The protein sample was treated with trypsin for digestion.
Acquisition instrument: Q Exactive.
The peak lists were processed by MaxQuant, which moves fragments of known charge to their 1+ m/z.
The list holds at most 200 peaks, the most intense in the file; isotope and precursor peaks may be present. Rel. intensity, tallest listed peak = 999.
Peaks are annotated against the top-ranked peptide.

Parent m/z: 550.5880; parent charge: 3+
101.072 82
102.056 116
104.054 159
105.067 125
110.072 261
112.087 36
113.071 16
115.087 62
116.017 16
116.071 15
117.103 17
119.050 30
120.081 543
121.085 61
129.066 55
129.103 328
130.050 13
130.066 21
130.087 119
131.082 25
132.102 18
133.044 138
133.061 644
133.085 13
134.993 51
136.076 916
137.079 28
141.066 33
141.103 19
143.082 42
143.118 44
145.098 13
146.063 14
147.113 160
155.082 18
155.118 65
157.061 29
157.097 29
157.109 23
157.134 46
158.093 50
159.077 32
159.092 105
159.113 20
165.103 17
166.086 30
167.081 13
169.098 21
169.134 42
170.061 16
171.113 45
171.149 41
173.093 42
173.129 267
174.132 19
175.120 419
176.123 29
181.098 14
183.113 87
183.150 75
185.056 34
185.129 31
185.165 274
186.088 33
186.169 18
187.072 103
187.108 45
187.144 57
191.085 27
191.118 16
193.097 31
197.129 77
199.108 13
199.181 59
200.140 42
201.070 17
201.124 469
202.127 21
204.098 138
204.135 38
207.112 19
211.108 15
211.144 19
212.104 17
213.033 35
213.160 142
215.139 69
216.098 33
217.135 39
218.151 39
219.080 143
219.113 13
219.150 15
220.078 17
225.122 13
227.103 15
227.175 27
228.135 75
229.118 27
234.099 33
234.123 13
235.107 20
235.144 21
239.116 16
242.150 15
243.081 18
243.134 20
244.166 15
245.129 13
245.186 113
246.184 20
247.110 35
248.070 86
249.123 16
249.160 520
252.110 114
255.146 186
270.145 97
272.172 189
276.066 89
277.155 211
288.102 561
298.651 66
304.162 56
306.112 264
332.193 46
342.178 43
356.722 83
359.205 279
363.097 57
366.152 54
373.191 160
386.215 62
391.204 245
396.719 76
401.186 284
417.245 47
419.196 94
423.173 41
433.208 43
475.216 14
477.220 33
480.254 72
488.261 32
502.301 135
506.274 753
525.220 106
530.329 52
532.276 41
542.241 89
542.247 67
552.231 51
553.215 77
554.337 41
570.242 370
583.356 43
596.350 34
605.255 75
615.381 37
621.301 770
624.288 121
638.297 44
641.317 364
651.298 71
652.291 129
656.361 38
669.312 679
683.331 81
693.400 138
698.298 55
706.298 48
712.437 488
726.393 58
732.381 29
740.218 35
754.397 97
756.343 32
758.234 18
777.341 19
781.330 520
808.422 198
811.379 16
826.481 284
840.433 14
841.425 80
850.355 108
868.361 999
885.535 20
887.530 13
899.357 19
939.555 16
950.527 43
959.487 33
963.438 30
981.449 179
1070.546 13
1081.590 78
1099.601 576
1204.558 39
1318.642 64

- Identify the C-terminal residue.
  Arginine, R.

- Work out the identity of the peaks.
  y7 (868.361); y5 (621.301); y4 (506.274); b7 (669.312); immonium F (120.081); y6 (781.330); y1 (175.120); b6 (570.242); a7 (641.317); y3 (359.205); immonium H (110.072); y2 (272.172); y2-NH3 (255.146); y8 (981.449); immonium C(cam) (133.044); b7-NH3 (652.291); b3 (252.110); y7-H2O (850.355); b6-NH3 (553.215); b7-H2O (651.298); a6 (542.247); immonium F isotope (121.085); internal SC[Carbamidomethyl]D (363.097); b4 (366.152); b6-H2O (552.231); y1-NH3 (158.093); y3-NH3 (342.178); b5 (423.173); immonium R-NH3 (112.087); b3-H2O (234.099); y4-H2O (488.261); y8-H2O (963.438); y1 isotope (176.123); y1-H2O (157.109); y4-NH3++ (245.129)

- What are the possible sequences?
  GGHNGFVLSC[Carbamidomethyl]DFSPR
Confidence in the match: firm
Alternatives: none found

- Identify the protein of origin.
  Uncharacterized protein (Tb07.26A24.470, Q57X86), residues 453 to 467.

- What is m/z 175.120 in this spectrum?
  m/z: 175.120 | Ion: y1 | Description: the last residue (R), charge 1+

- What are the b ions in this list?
  b3, b4, b5, b6 and b7.

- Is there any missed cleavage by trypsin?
  The peptide contains none.